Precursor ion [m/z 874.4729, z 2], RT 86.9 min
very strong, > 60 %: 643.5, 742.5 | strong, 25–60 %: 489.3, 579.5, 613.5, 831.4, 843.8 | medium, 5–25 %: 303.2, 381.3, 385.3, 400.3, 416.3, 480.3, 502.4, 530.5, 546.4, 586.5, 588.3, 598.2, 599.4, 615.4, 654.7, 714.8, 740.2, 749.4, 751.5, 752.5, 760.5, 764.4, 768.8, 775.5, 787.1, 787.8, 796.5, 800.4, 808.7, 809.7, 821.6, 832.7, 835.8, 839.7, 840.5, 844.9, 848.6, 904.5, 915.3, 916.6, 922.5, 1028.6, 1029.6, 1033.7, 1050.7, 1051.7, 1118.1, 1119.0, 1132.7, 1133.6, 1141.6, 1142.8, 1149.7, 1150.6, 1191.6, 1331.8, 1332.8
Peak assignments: y3 at 303.2 | y5 at 489.3 | y6 at 588.3 | y7 at 751.5 | y8 at 922.5 | y9 at 1050.7 | y10 at 1149.7 | y13(2+) at 740.2 | b6 at 599.4 | y8-H2O at 904.5 | b10-H2O at 1142.8 | y10-NH3 or a10 at 1132.7 | y7 13C at 752.5 | y9 13C at 1051.7
Possible identities:
1. VIGSELVQK[Carbamyl]YVGEGAR	85%
PTMs: carbamylation on K9 | Monoisotopic mass: 1746.9264 Da | Precursor mass error: +2.7 ppm | Explained intensity: 20% | Bonds covered: 8 of 15 | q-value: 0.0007

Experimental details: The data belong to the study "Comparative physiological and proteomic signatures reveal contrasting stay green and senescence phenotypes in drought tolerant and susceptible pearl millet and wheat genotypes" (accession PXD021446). The study covers Triticum aestivum and [Pennisetum] glaucum subsp. monodii. Conditions of this sample: extract: total protein, SDS-PAGE pre-fractionated, in-gel tryptic digest. Digestion protease: trypsin. Tandem mass spectra were obtained on LTQ Orbitrap Elite by means of CID fragmentation. Expect fragment mass errors of up to 0.5 m/z.